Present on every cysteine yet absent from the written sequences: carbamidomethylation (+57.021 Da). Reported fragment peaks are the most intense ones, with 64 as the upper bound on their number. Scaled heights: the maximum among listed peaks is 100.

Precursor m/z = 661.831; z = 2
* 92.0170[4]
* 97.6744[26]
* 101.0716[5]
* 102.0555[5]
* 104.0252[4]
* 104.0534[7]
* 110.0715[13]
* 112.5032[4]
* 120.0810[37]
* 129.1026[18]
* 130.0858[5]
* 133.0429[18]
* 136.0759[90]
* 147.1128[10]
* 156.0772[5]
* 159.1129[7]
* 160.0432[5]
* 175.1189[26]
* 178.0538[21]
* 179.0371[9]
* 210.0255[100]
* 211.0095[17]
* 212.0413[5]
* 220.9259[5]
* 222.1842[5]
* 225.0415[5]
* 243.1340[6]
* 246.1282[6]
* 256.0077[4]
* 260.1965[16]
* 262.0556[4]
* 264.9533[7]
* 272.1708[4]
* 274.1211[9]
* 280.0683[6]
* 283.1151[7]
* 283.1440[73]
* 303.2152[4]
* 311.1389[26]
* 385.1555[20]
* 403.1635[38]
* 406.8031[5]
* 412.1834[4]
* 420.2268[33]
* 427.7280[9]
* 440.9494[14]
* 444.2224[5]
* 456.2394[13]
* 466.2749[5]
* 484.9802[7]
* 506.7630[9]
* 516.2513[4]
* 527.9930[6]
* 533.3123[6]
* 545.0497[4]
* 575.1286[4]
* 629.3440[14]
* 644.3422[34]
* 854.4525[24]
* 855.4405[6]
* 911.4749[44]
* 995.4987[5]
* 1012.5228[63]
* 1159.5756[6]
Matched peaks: 175.1189 [y1] | 303.2152 [y2] | 466.2749 [y3] | 629.3440 [y4] | 854.4525 [y6] | 427.7280 [y6(2+)] | 911.4749 [y7] | 456.2394 [y7(2+)] | 1012.5228 [y8] | 506.7630 [y8(2+)] | 1159.5756 [y9] | 311.1389 [b2] | 412.1834 [b3] | 995.4987 [y8-17] | 283.1440 [a2] | 101.0716 [Imm-Q] | 120.0810 [Imm-F] | 136.0759 [Imm-Y]
Putative IDs: {"YFTGPQYYKR": "99%"}
Modifications: none; Chemical formula: C64H87N15O16; Monoisotopic mass: 1321.6455 Da; Explained intensity: 45%; Cleavages seen: 8 of 9; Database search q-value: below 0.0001

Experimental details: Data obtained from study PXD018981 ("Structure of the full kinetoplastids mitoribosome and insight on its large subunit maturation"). Species listed for the study: Leishmania tarentolae and Trypanosoma cruzi cruzi. The digest was prepared with trypsin. Peptides were fragmented with HCD and the spectra were recorded on Q Exactive.